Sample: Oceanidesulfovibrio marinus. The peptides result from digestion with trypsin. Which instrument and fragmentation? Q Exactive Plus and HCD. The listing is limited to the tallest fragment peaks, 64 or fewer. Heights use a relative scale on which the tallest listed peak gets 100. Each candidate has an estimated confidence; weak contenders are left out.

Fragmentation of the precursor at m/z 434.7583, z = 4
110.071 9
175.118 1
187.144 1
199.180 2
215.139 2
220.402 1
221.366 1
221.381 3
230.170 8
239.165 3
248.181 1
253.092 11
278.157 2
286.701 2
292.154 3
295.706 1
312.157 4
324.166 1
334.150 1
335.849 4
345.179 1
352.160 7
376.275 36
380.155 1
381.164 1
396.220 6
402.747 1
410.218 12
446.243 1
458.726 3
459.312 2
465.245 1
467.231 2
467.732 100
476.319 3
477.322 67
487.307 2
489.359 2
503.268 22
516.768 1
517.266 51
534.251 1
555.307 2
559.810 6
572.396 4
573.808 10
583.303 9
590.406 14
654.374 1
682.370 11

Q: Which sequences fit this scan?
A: [TMT6plex]-ESHVHDVIITK[TMT6plex]
Certainty: 99%

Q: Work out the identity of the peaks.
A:
b6++: 467.732
y2+: 477.322
b7++: 517.266
y1+: 376.275
y3+: 590.406
b5++: 410.218
b4+: 682.370
int. HD: 253.092
b8++: 573.808
b3+: 583.303
imm(H): 110.071
intact tag: 230.170
int. VHD: 352.160
b6+++: 312.157
y3-H2O+: 572.396
y2++: 239.165
b3++: 292.154
b6-H2O++: 458.726
y2-H2O+: 459.312
y3-H2O++: 286.701
a3+: 555.307
int. IT: 215.139
y3++: 295.706
b7+++: 345.179
a4+: 654.374
b2+: 446.243
int. SHV: 324.166
int. HDVI: 465.245
int. IT-CO: 187.144

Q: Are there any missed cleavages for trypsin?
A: Count: 0.

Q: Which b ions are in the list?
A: b2, b3, b4, b5, b6, b7 and b8.

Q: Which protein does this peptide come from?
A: Inosine-5'-monophosphate dehydrogenase (guaB, A0A6P1ZEJ9), residues 469 to 479.

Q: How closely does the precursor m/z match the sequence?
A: Taking 434.7581 as the calculated m/z, the error equals +0.4 ppm.